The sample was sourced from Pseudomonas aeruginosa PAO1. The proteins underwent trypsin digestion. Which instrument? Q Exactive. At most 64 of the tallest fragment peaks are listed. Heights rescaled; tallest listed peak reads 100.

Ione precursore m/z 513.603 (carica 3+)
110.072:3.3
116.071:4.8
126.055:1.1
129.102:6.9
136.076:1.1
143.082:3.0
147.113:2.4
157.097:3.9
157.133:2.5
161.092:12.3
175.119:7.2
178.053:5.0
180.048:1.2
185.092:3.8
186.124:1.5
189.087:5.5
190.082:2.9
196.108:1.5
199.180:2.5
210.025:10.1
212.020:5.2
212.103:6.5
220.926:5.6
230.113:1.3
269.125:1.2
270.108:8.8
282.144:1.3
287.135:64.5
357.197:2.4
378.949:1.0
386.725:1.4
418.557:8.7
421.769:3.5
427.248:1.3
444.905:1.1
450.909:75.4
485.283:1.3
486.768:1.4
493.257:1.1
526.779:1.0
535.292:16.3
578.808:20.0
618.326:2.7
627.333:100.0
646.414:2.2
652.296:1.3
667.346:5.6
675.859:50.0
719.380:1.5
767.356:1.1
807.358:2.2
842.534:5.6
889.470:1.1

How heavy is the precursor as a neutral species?
A neutral mass of 1537.787 Da follows from (m/z − 1.00728) × 3.

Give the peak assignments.
175.119 (y1), 386.725 (y6²⁺), 486.768 (y8²⁺), 535.292 (y9²⁺), 578.808 (y10²⁺), 627.333 (y11²⁺), 418.557 (y11³⁺), 675.859 (y12²⁺), 450.909 (y12³⁺), 719.380 (y13²⁺), 189.087 (b2), 767.356 (b8), 526.779 (y9-NH3²⁺), 618.326 (y11-H2O²⁺), 667.346 (y12-NH3²⁺), 161.092 (a2), 157.097 (internal SP-CO), 185.092 (internal SP), 282.144 (internal SPP)

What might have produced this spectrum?
* TSPPSPAEREQAIR: high